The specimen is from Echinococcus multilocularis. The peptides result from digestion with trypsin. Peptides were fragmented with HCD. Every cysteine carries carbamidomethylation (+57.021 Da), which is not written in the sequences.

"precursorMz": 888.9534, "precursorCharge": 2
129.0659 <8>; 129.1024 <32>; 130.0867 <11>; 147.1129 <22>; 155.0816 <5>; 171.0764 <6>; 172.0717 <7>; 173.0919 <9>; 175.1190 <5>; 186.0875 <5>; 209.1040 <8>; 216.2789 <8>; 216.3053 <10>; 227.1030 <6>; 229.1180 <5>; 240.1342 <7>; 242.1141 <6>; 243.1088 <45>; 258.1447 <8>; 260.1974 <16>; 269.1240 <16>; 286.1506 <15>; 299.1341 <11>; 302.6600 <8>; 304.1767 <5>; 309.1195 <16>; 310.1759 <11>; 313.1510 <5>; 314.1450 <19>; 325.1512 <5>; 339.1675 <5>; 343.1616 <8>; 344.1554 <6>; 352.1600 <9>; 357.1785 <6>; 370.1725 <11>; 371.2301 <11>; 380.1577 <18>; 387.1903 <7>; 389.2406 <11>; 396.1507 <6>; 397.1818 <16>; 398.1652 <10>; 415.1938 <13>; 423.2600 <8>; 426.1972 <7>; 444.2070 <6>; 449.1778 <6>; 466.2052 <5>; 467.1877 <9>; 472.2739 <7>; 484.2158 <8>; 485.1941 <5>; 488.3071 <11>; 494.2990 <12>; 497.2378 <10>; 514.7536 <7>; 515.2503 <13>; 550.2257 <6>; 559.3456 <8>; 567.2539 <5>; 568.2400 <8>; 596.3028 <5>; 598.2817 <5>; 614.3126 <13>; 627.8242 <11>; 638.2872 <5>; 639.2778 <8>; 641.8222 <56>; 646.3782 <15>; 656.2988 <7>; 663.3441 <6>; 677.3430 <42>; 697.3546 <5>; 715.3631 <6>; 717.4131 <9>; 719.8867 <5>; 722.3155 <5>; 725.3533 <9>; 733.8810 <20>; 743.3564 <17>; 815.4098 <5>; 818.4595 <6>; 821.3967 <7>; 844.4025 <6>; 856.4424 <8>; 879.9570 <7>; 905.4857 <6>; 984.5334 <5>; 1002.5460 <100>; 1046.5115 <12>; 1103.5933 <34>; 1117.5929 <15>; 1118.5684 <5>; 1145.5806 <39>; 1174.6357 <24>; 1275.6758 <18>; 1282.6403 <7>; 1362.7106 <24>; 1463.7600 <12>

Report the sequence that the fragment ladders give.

The precursor has m/z 888.9534 and charge 2+, which gives a neutral mass of 1775.892 Da.

Start at 19.018 (water plus a proton) and follow the y series from the C-terminus:
y1 147.1129: +128.0951 = K
y2 260.1974: +113.0845 = L/I
y3 389.2406: +129.0432 = E
y4 488.3071: +99.0665 = V
y5 559.3456: +71.0385 = A
y6 646.3782: +87.0326 = S
y7 717.4131: +71.0349 = A
y8 818.4595: +101.0464 = T
y9 905.4857: +87.0262 = S
y10 1002.5460: +97.0603 = P
y11 1103.5933: +101.0473 = T
y12 1174.6357: +71.0424 = A
y13 1275.6758: +101.0401 = T
y14 1362.7106: +87.0348 = S
y15 1463.7600: +101.0494 = T
Mass difference, last y ion to MH+: 313.14 = residues left unassigned

b series (read from the N-terminus; start 1.007, a proton):
b? 129.0659: +128.0586 = a mass that would fit Q, or A + G
b? 243.1088: +114.0429 = N
b? 314.1450: +71.0362 = A
b? 415.1938: +101.0488 = T

Result: [gap 128.0586]NATSTATPSTASAVELK, incomplete where a mass is shown. Mass does not tell L from I, so L stands for either.

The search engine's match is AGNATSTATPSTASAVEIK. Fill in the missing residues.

AG accounts for the 128.0586 gap (calc. 128.059).
Its calculated mass is 1775.890 Da, and the precursor gives 1775.892.

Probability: 99%
Fragment annotation: 147.1129 [y1+], 260.1974 [y2+], 389.2406 [y3+], 488.3071 [y4+], 559.3456 [y5+], 646.3782 [y6+], 717.4131 [y7+], 818.4595 [y8+], 905.4857 [y9+], 1002.5460 [y10+], 1103.5933 [y11+], 1174.6357 [y12+], 1275.6758 [y13+], 1362.7106 [y14+], 1463.7600 [y15+], 129.0659 [b2+], 243.1088 [b3+], 314.1450 [b4+], 415.1938 [b5+], 129.1024 [y1-H2O+], 130.0867 [y1-NH3+], 371.2301 [y3-H2O+], 984.5334 [y10-H2O+], 397.1818 [b5-H2O+], 398.1652 [b5-NH3+], 484.2158 [b6-H2O+], 485.1941 [b6-NH3+], 656.2988 [b8-H2O+], 286.1506 [a4+], 240.1342 [internal-SAV-H2O], 258.1447 [internal-SAV], 344.1554 [internal-GNAT], 357.1785 [internal-ATPS], 387.1903 [internal-TPST], 444.2070 [internal-PSTAS]